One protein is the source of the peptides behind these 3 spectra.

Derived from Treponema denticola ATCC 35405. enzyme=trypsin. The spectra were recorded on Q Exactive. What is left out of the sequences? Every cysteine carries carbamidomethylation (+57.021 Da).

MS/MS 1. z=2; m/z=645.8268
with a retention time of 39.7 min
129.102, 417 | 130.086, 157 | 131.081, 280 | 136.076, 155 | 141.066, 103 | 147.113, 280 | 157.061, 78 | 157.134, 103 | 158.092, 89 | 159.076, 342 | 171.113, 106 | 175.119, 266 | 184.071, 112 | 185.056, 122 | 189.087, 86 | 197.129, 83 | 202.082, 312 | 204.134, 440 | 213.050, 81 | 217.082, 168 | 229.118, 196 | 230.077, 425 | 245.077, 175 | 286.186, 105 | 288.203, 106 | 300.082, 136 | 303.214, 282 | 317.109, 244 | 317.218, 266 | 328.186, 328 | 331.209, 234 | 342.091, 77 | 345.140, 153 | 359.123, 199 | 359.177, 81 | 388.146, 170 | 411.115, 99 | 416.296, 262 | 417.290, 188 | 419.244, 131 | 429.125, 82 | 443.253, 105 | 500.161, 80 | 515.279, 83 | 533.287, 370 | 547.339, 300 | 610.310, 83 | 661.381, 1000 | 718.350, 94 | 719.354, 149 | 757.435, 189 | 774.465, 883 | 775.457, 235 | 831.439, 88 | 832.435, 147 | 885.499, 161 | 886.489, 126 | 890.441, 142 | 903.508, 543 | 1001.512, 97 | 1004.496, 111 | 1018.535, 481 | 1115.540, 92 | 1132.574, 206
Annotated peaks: 661.38 (y5), 774.47 (y6), 903.51 (y7), 1018.54 (y8), 230.08 (int. ND), 129.10 (y1-H2O), 159.08 (b2), 202.08 (int. SN), 547.34 (y4), 303.21 (y2), 131.08 (a2), 147.11 (y1), 416.30 (y3), 317.11 (int. SND), 1132.57 (y9), 359.12 (int. NDE), 757.44 (y6-NH3), 245.08 (int. DE), 388.15 (b4), 217.08 (int. DE-CO), 885.50 (y7-H2O), 130.09 (y1-NH3), 886.49 (y7-NH3), 184.07 (int. SN-H2O), 286.19 (y2-NH3), 443.25 (y7-H2O^2+), 141.07 (b2-H2O), 1001.51 (y8-NH3), 610.31 (y10^2+), 515.28 (int. NMLR), 359.18 (int. LNM), 500.16 (b5-NH3)
Peptide call: ASNDELNMLRK [high]

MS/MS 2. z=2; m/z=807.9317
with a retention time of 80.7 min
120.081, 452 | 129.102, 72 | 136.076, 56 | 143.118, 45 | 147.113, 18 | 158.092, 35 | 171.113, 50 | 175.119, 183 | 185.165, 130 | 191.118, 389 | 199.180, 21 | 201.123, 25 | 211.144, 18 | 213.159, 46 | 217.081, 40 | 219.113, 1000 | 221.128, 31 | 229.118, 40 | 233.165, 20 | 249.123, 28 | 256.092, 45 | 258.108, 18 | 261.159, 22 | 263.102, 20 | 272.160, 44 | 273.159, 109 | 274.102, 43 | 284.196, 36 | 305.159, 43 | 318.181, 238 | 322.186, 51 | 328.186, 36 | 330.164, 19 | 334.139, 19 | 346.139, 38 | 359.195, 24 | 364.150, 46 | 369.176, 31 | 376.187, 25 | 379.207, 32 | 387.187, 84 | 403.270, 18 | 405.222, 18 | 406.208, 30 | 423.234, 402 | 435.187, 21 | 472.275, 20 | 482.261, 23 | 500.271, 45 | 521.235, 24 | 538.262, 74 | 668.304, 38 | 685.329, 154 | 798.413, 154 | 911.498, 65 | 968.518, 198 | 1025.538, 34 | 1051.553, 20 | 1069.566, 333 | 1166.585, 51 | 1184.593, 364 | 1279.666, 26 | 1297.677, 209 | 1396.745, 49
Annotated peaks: 219.11 (b2), 120.08 (immonium F), 423.23 (y3), 191.12 (a2), 1184.59 (y10), 1069.57 (y9), 318.18 (b3), 1297.68 (y11), 968.52 (y8), 175.12 (y1), 685.33 (y5), 798.41 (y6), 185.17 (int. VI-CO), 387.19 (int. IDTG), 538.26 (y4), 911.50 (y7), 322.19 (y2), 1166.59 (y10-H2O), 171.11 (int. AV), 1396.75 (y12), 213.16 (int. VI), 364.15 (int. FDT), 143.12 (int. AV-CO), 256.09 (int. DTG-H2O), 272.16 (int. TGL), 274.10 (int. DTG), 305.16 (y2-NH3), 229.12 (int. ID), 217.08 (int. DT), 346.14 (int. FDT-H2O), 668.30 (y5-NH3), 284.20 (int. AVI), 328.19 (int. VID), 158.09 (y1-NH3), 221.13 (int. TF-CO), 406.21 (y3-NH3), 249.12 (int. TF), 1279.67 (y11-H2O), 376.19 (int. IFD), 201.12 (int. ID-CO), 521.24 (y4-NH3), 261.16 (int. IF), 1051.55 (y9-H2O), 233.17 (int. IF-CO), 263.10 (int. FD), 330.16 (int. IDT), 405.22 (y3-H2O)
Peptide call: FAVIDTGLIFDTFR [high]

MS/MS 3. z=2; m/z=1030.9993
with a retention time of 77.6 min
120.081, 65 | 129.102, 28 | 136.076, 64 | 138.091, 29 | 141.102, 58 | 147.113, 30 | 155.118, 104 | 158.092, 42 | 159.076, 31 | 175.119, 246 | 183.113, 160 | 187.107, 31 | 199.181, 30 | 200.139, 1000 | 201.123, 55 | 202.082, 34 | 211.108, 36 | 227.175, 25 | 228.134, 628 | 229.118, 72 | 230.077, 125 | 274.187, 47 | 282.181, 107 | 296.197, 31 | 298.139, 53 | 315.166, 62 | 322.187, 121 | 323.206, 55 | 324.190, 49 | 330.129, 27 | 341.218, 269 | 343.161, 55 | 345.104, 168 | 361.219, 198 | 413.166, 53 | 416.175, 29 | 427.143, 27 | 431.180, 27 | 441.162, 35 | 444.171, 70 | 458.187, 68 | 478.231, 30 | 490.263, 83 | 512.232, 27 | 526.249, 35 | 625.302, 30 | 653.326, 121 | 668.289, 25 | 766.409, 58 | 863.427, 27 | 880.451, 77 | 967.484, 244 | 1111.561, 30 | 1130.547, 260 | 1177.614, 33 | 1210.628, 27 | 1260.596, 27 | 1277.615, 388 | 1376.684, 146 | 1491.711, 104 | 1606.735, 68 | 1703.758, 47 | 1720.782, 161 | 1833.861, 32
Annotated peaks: 200.14 (a2), 228.13 (b2), 1277.62 (y10), 341.22 (b3), 1130.55 (y9), 175.12 (y1), 967.48 (y8), 361.22 (y3), 345.10 (int. NDD), 1720.78 (y14), 1376.68 (y11), 230.08 (int. ND), 653.33 (y5), 1491.71 (y12), 490.26 (y4), 880.45 (y7), 444.17 (int. NDDV), 458.19 (int. INDD), 1606.74 (y13), 120.08 (immonium F), 136.08 (immonium Y), 315.17 (int. SNL), 766.41 (y6), 323.21 (b3-H2O), 343.16 (int. IND), 324.19 (b3-NH3), 1703.76 (y14-NH3), 274.19 (y2), 158.09 (y1-NH3), 211.11 (b2-NH3), 202.08 (int. SN), 1833.86 (y15), 187.11 (int. SV), 478.23 (int. YSNL), 199.18 (int. LI-CO), 1260.60 (y10-NH3), 330.13 (int. DDV), 863.43 (y7-NH3), 227.18 (int. LI), 668.29 (b6-NH3)
Peptide call: NLINDDVFYSNLYESVR [high]

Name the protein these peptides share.
Outer membrane protein, putative (TDE_2602, Q73JH3).

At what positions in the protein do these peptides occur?
FAVIDTGLIFDTFR (27-40), ASNDELNMLRK (106-116), NLINDDVFYSNLYESVR (117-133).

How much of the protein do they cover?
The peptides cover 42 of the 175 residues, i.e. 24%.